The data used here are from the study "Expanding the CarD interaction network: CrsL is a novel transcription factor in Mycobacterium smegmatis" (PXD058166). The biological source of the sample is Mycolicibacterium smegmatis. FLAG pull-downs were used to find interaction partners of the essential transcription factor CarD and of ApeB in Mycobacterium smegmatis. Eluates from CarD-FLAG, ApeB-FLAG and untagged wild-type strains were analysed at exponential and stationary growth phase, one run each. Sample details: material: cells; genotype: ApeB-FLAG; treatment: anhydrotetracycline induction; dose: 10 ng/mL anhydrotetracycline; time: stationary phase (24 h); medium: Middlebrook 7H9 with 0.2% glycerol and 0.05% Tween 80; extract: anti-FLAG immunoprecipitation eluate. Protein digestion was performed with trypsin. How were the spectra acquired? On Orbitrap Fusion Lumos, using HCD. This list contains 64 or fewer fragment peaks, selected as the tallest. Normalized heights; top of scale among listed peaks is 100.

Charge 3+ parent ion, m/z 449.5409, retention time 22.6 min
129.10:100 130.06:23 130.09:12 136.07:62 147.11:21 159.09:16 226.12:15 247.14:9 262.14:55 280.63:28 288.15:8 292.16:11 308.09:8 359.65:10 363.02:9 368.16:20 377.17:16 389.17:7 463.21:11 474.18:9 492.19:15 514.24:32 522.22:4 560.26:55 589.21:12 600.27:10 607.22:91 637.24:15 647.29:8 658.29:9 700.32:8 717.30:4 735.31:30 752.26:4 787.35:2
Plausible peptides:
1. RMPEWSPQC[Carbamidomethyl]R: high
PTMs: carbamidomethylation on C9; Calculated monoisotopic mass: 1345.6020 Da; Precursor mass error: -0.8 ppm; Explained intensity: 22%; Backbone bonds with an ion: 5 of 9; Protein match: Cyclase/dehydrase (MSMEG_5690, A0R435); Residues: 28-37; Organism: Mycolicibacterium smegmatis; Precursor neutral mass: 1345.601 Da
Matched peaks: 463.21 -> y3 +QC[Carbamidomethyl]R | 560.26 -> y4 +P | 280.63 -> y4 2+ | 647.29 -> y5 +S | 288.15 -> b2 +RM | 514.24 -> b4 +PE | 700.32 -> b5 +W | 787.35 -> b6 +S | 159.09 -> imm. W